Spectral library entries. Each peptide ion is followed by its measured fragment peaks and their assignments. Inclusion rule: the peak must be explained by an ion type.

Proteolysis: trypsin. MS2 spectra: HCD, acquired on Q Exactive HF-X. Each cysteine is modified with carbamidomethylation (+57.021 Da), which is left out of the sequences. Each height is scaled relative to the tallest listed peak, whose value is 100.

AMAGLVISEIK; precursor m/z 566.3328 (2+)
104.055 <9> imm M, 129.104 <20> y1-H2O, 147.115 <20> y1, 175.092 <100> a2, 203.088 <63> b2, 242.153 <15> AGL internal
260.200 <18> y2, 274.124 <11> b3, 330.171 <9> ISE internal, 341.223 <11> AGLV internal, 476.278 <27> y4, 589.365 <32> y5
688.434 <45> y6, 801.522 <10> y7, 858.542 <38> y8, 929.578 <74> y9
Posterior probability: 0.99

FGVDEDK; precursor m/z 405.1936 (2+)
102.057 <1> imm E, 120.083 <100> imm F, 129.104 <18> y1-H2O, 130.088 <7> y1-NH3, 147.115 <19> y1, 157.099 <1> GV internal
177.105 <7> a2, 205.100 <10> b2, 215.106 <1> VD internal, 244.132 <2> y2-H2O, 245.080 <3> DE internal, 262.143 <12> y2
272.128 <3> GVD internal, 360.109 <4> DED internal, 373.176 <6> y3-H2O, 391.187 <5> y3, 488.203 <1> y4-H2O, 506.216 <13> y4
605.286 <11> y5, 662.308 <35> y6
Posterior probability: 0.99